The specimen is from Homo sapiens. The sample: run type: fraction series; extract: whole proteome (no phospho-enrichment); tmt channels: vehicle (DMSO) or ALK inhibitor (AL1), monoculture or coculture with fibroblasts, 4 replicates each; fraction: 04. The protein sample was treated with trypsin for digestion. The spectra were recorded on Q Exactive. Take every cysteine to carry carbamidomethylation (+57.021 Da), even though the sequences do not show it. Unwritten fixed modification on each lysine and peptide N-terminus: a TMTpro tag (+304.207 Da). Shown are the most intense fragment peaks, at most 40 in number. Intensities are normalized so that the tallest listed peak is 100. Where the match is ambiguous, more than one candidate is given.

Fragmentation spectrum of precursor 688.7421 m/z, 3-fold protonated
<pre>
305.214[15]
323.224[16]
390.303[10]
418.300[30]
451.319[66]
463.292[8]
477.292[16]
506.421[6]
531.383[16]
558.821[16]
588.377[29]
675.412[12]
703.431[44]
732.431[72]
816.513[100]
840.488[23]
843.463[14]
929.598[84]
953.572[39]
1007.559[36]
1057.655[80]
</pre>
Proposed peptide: IIGDLLQFQGSHK
Confidence in the match: near certain
Modified residues: only the fixed ones
Chemical formula: C82[13C]14H156N20[15N]4O25
Theoretical neutral mass: 2063.2025 Da
Matched intensity: 83%
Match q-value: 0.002
Source protein: Proteasome activator complex subunit 4 (PSME4, Q14997)
Location: 896-908
Neutral mass: 2063.204 Da
Order taken from the database: G3-D4, F8-Q9
Ions assigned: 816.513 (b5); 929.598 (b6); 1057.655 (b7); 732.431 (y4); 451.319 (y1); 703.431 (b4); 1007.559 (y6); 418.300 (b1); 588.377 (y2); 531.383 (b2); 305.214 (cleaved tag); 843.463 (y5-NH3); 675.412 (y3); 390.303 (a1)